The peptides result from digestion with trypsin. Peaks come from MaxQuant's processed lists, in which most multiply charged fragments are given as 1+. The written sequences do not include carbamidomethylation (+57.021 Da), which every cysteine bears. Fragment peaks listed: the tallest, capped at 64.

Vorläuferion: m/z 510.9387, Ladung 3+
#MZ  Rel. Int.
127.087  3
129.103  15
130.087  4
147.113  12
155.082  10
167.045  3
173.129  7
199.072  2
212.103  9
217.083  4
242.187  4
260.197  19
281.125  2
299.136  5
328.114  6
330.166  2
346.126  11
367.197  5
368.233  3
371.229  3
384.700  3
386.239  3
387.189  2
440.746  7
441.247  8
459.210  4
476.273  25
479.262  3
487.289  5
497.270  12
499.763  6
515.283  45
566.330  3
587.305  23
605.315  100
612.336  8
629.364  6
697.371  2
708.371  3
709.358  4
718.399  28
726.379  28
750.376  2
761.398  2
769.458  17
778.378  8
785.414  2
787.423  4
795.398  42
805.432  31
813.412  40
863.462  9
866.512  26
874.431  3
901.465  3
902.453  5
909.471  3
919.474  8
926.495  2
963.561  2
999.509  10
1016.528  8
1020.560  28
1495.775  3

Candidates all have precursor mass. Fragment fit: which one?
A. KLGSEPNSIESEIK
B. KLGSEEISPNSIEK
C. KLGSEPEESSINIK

A = KLGSEPNSIESEIK.

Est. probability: 99%
Explained peaks:
| m/z | ion |
|---|---|
| 605.315 | y5 |
| 515.283 | b5 |
| 795.398 | b8-H2O |
| 813.412 | b8 |
| 805.432 | y7 |
| 718.399 | y6 |
| 726.379 | b7 |
| 476.273 | y4 |
| 587.305 | y5-H2O |
| 260.197 | y2 |
| 129.103 | y1-H2O |
| 147.113 | y1 |
| 497.270 | b5-H2O |
| 346.126 | int(ESE) |
| 999.509 | y9-NH3 |
| 212.103 | int(PN) |
| 919.474 | y8 |
| 1016.528 | y9 |
| 612.336 | b6 |
| 328.114 | int(ESE-H2O) |
| 499.763 | y9-H2O++ |
| 487.289 | a5 |
| 299.136 | int(PNS) |
| 902.453 | y8-NH3 |
| 459.210 | int(IESE) |
| 242.187 | b2 |
| 709.358 | b7-NH3 |
| 130.087 | y1-NH3 |
| 217.083 | int(SE) |
| 787.423 | y7-H2O |
| 901.465 | y8-H2O |
| 371.229 | y3-H2O |
| 909.471 | b9-NH3 |
| 386.239 | b4 |
| 368.233 | b4-H2O |
| 708.371 | b7-H2O |
| 199.072 | int(SE-H2O) |
| 785.414 | a8 |
| 330.166 | int(SIE) |
| 281.125 | int(PNS-H2O) |
| 387.189 | int(LGSE) |
| 926.495 | b9 |